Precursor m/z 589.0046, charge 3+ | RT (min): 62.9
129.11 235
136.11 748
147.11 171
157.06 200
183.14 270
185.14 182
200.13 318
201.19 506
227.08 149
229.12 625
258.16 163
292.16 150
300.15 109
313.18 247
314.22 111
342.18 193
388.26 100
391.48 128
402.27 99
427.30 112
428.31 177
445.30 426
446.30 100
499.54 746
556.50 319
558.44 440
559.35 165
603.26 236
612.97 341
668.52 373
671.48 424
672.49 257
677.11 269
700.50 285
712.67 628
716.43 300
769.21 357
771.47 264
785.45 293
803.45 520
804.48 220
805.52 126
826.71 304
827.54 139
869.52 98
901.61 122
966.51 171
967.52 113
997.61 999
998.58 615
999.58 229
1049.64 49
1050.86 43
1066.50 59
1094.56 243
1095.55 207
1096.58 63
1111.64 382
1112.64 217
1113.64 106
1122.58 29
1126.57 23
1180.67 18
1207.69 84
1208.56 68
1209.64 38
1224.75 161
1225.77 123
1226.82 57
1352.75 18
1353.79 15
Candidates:
1. IDIAQLNPEALGNIRK (confidence 0.99)
Monoisotopic mass: 1763.9894 Da; Precursor mass error: +1.5 ppm; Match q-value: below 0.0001; Protein: Borealin (Cdca8, Q8BHX3); Location: 258-273; Neutral mass: 1763.992 Da; Order taken from the database: P8-E9, L11-R15
Matched peaks:
  129.11 y1-H2O
  147.11 y1
  201.19 a2
  229.12 b2
  342.18 b3
  499.54 y9 2+
  556.50 y10 2+
  612.97 y11 2+
  677.11 y12 2+
  700.50 y6
  712.67 y13 2+
  769.21 y14 2+
  771.47 y7
  826.71 y15 2+
  997.61 y9
  998.58 y9 iso1
  1111.64 y10
  1112.64 y10 iso1
  1207.69 y11-NH3 or a12
  1224.75 y11
  1225.77 y11 iso1
  1352.75 y12
  1353.79 y12 iso1

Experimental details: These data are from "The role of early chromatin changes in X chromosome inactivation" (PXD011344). The sample was taken from Mus musculus. Experimental condition: strain: TX1072 female embryonic stem cell line or derived clone; material: embryonic stem cell nuclear extract; extract: anti-FLAG immunoprecipitation, on-bead digest. Protease: trypsin. Acquired on Orbitrap Fusion with HCD. Expect fragment mass errors of up to 0.5 m/z.